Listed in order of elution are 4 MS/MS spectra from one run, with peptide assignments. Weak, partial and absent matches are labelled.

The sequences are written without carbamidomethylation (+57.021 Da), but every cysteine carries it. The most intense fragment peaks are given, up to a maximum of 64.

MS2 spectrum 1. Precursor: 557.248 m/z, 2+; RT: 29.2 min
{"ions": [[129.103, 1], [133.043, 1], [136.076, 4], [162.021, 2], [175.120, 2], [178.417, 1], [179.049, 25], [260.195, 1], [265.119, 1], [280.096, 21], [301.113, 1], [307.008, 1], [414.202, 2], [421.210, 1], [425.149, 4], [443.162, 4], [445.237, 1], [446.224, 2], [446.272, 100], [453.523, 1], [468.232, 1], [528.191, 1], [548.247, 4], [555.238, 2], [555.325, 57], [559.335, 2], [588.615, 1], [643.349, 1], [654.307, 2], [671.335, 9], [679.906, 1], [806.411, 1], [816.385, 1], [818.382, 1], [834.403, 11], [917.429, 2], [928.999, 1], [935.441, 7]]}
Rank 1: KEDQGIYTC (prob. 65%)
Neutral mass: 1112.481 Da
Assigned peaks:
- y1+, 179.049
- y2+, 280.096
- b7+, 834.403
- b6+, 671.335
- b8+, 935.441
- imm(Y), 136.076
- prec-H2O++, 548.247
- y3-H2O+, 425.149
- y3+, 443.162
- b8-H2O+, 917.429
- b6-NH3+, 654.307
- b7-H2O+, 816.385
- imm(C(cam)), 133.043
- b8++, 468.232
- int. DQG, 301.113

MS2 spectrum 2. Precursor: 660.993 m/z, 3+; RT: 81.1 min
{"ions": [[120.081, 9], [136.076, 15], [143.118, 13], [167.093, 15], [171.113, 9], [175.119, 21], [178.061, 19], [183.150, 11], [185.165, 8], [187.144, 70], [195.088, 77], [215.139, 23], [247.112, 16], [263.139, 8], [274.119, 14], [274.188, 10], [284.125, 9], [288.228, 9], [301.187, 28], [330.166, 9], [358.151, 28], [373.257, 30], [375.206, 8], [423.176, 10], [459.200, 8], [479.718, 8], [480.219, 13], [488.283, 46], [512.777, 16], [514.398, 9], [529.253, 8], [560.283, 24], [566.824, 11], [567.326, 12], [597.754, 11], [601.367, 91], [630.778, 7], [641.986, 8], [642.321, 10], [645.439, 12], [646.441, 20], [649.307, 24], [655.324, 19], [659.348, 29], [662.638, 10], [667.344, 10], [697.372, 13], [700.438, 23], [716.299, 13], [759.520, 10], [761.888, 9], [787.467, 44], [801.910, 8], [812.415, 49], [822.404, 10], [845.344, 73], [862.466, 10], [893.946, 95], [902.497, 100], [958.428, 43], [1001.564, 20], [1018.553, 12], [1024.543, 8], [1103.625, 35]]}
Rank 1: GHYTEGAELVDSVLDVVR + a sodium ion in place of a proton (+21.982 Da) (site open) (prob. 90%)
Neutral mass: 1979.957 Da
Assigned peaks:
- y16++, 893.946
- y5+, 601.367
- b2+, 195.088
- b8+, 845.344
- y15++, 812.415
- y4+, 488.283
- y7+, 787.467
- b9+, 958.428
- y3+, 373.257
- y5++, 301.187
- b3+, 358.151
- y6+, 700.438
- y1+, 175.119
- prec-NH3+++, 655.324
- a2+, 167.093
- imm(Y), 136.076
- y13++, 697.372
- b7+, 716.299
- b11++, 597.754
- y2+, 274.188
- b8++, 423.176
- y17+++ M+1, 642.321
- y14++, 761.888
- b9++, 479.718
- b4+, 459.200
- b10++, 529.253
- y17+++, 641.986

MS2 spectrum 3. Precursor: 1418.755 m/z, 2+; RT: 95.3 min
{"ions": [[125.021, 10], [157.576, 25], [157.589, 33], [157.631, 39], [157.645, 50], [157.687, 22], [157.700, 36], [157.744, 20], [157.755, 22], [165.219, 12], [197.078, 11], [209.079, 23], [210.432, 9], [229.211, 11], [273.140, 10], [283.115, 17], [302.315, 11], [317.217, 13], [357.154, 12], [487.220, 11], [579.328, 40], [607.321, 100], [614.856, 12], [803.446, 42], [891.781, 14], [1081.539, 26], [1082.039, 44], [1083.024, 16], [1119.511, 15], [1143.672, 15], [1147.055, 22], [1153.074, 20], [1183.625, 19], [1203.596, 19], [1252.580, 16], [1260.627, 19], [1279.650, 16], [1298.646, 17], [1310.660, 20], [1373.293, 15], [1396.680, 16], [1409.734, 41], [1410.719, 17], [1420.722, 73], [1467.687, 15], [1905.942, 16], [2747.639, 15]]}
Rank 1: LQVEHPVTECITGLDLVQEMILVAK picked at isotope +1 (prob. 65%)
Neutral mass: 2835.495 Da (M+1 peak)
Assigned peaks:
- b5+, 607.321
- b19++ M+1, 1082.039
- b7+, 803.446
- prec-NH3++, 1409.734
- b19++, 1081.539
- b20++, 1147.055
- b21++, 1203.596
- y21++, 1183.625
- y10+, 1143.672
- y3+, 317.217

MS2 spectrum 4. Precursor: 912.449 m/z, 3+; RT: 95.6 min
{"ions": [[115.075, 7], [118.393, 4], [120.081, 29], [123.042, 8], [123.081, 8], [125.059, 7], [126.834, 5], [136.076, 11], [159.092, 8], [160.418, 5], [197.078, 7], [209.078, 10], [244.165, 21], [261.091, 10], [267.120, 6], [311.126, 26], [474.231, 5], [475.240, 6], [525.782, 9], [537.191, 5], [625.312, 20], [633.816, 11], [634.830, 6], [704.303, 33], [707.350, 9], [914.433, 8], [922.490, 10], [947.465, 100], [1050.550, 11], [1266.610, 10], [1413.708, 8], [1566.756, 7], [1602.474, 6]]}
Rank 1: DVVASSHLLQSEFMEIPMNFVDPK picked at isotope +2 (prob. 90%)
Neutral mass: 2734.325 Da (M+2 peak)
Assigned peaks:
- y8+, 947.465
- int. PMNFVD, 704.303
- imm(F), 120.081
- y2+, 244.165
- b12-NH3++, 625.312
- b10+, 1050.550
- b12++, 633.816
- b9+, 922.490
- int. ME, 261.091
- b12+, 1266.610
- b10++, 525.782
- b13++, 707.350
- b13+, 1413.708
- y8++, 474.231

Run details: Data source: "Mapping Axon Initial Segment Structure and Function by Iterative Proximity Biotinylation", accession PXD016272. Source organism: Rattus norvegicus. The digest was prepared with trypsin. The fragments were produced by HCD.